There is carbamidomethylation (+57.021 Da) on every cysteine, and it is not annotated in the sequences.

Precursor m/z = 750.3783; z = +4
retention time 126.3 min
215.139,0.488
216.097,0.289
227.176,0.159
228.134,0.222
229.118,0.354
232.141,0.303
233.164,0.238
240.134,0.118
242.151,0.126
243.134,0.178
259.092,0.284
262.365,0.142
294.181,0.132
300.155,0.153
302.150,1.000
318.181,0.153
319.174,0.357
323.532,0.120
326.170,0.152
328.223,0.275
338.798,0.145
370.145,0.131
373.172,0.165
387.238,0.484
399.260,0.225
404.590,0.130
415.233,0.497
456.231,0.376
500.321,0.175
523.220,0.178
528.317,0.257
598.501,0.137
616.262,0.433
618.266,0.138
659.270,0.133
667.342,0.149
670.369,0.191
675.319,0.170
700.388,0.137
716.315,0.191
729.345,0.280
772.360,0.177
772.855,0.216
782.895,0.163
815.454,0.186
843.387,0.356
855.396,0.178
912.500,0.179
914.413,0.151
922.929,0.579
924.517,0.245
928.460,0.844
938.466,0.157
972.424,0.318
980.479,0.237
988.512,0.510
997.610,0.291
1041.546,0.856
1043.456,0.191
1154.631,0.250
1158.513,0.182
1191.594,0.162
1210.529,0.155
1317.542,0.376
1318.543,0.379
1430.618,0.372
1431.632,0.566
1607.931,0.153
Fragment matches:
215.139: IE-CO internal
227.176: IL internal
228.134: NL internal
232.141: y2
243.134: IE internal
259.092: EE internal
300.155: GIE internal
302.150: y3-NH3
318.181: GFI internal
319.174: y3
415.233: LPGF internal
456.231: y4
528.317: PGFIL internal
616.262: y5
659.270: y11^2
670.369: b6
729.345: y6
772.360: y13^2
772.855: y13^2+i
843.387: y7
914.413: y16-NH3^2
922.929: y16^2
928.460: b8
972.424: y8
1041.546: b9
1043.456: y9
1154.631: b10
1317.542: y11
1318.543: y11+i
1430.618: y12
1431.632: y12+i
Rank 1: LKGIEEEEILPGFILCNAENLCHSGR
ID confidence: 99%
Mods: only the fixed ones
Molecular formula: C129H208N36O42S2
Precursor error: +5.1 ppm
Intensity explained: 60%
Cleavages seen: 15 of 25
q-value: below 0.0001
Source protein: Tr-type G domain-containing protein (gspt1l, A0A8C4H2C1)
Location: 472-497
Order not shown by the fragments: L1-E6, P11-F13, C16-N17, G25-R26

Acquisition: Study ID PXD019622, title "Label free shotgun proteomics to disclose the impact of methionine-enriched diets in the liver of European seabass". Material from Dicentrarchus labrax was analysed. The sample was digested using trypsin. Instrument of acquisition: Q Exactive.